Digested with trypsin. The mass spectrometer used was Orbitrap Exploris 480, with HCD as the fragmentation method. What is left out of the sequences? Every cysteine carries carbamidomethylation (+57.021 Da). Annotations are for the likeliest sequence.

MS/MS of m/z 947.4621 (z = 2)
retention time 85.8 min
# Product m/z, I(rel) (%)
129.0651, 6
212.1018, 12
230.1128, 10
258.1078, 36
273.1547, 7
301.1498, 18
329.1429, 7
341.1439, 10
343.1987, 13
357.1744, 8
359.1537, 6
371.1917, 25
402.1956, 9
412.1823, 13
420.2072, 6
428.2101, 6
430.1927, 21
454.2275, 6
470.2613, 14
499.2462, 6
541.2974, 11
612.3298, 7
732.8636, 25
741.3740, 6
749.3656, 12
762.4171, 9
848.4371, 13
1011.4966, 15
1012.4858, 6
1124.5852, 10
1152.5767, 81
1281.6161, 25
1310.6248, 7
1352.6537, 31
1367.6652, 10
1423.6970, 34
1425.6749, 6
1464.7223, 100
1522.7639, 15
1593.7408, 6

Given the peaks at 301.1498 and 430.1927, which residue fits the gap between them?
The residue matching the gap of 129.0429 is glutamate (E), residue mass 129.0426.

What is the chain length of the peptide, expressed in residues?
Residues: 19.

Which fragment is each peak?
| m/z | ion |
|---|---|
| 420.2072 | y4 |
| 749.3656 | y7 |
| 848.4371 | y8 |
| 1011.4966 | y9 |
| 1124.5852 | y10 |
| 1367.6652 | y13 |
| 1464.7223 | y14 |
| 732.8636 | y14 2+ |
| 230.1128 | b3 |
| 301.1498 | b4 |
| 430.1927 | b5 |
| 402.1956 | y4-H2O |
| 212.1018 | b3-H2O |
| 412.1823 | b5-H2O |
| 273.1547 | a4 |
| 129.0651 | internal-GA |
| 258.1078 | internal-GAE |
| 341.1439 | internal-EPGG |
| 357.1744 | internal-GGEL |
| 359.1537 | internal-TGAE |
| 454.2275 | internal-PGGEL |

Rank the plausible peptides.
ATGAEPGGELYVESLSDAK
Probability correct: 99%
Close rivals: none

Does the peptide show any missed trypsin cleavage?
No, none.

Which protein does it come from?
Solute-binding component of ABC transporter (RL1049, Q1MKF9, Rhizobium johnstonii), residues 256 to 274 (not unique: other genes encoding it, 17).